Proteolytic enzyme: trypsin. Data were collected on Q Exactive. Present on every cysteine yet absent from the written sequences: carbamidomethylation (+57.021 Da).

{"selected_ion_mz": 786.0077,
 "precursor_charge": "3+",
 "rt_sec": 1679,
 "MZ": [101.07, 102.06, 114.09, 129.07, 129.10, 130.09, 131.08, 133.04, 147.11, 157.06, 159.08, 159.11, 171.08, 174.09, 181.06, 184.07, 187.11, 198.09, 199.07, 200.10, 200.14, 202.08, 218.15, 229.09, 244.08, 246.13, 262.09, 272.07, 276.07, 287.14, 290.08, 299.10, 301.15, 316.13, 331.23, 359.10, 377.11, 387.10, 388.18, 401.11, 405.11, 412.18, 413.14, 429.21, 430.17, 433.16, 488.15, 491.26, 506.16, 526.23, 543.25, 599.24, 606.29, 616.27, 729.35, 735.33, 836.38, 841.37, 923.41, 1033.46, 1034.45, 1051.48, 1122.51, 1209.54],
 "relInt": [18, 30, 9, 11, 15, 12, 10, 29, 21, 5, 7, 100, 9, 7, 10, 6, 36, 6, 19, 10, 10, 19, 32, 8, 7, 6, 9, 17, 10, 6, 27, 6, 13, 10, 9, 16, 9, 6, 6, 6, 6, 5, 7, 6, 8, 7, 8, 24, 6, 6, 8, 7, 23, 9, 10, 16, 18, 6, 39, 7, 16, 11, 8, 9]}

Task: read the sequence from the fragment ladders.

Precursor at m/z 786.0077 and 3+, hence neutral mass 2355.001 Da.

y ladder from the C-terminus, baseline water + proton = 19.018:
y1 147.11: +128.09 = K
y2 218.15: +71.04 = A
y3 331.23: +113.08 = L/I
y4 491.26: +160.03 = C(+57.02)
y5 606.29: +115.03 = D
y6 735.33: +129.04 = E
y7 836.38: +101.05 = T
y8 923.41: +87.03 = S
y9 1051.48: +128.07 = Q
y10 1122.51: +71.03 = A
y11 1209.54: +87.03 = S
From the last y ion to the whole peptide (MH+): 1146.47 = a gap (residues unknown)

For the b series, read from the N-terminus and start from a proton (1.007):
b2 187.11: +186.10 = maybe S + V; order not shown
b3 301.15: +114.04 = N
b4 388.18: +87.03 = S
b 616.27: +228.09 = maybe M + P, or N + N; order not shown
b 729.35: +113.08 = L/I

Between the cleavages of b 729.35 and y 1209.54, by the precursor mass: 418.13 = a gap (residues unknown)

Partial sequence: <186.10>NS<228.09>L<418.13>SAQSTEDCLAK. L = Leu or Ile.

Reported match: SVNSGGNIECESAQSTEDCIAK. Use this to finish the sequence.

186.10: SV, 186.100 by calculation
228.09: GGN, 228.086 by calculation
418.13: EC(cam)E, 418.116 by calculation
Its calculated mass is 2354.995 Da, and the precursor gives 2355.001.

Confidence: 99%
Fragment matches:
147.11,y1 +K
218.15,y2 +A
331.23,y3 +I
491.26,y4 +C
606.29,y5 +D
735.33,y6 +E
836.38,y7 +T
923.41,y8 +S
1051.48,y9 +Q
1122.51,y10 +A
1209.54,y11 +S
187.11,b2 +SV
301.15,b3 +N
388.18,b4 +S
616.27,b7 +GGN
729.35,b8 +I
129.10,y1-H2O
130.09,y1-NH3
200.14,y2-H2O
1033.46,y9-H2O
1034.45,y9-NH3
599.24,b7-NH3
841.37,b9-NH3
159.11,a2
131.08,internal-SA-CO
159.08,internal-SA
174.09,internal-NS-CO
184.07,internal-NS-H2O
200.10,internal-AQ
202.08,internal-NS
229.09,internal-GGN
262.09,internal-EC-CO
272.07,internal-EC-H2O
276.07,internal-DC
287.14,internal-SAQ
290.08,internal-EC
316.13,internal-NSGG
359.10,internal-CES-H2O
377.11,internal-CES
387.10,internal-EDC-H2O
405.11,internal-EDC
433.16,internal-STED
506.16,internal-ECES
101.07,Imm-Q
102.06,Imm-E
133.04,Imm-C(cam)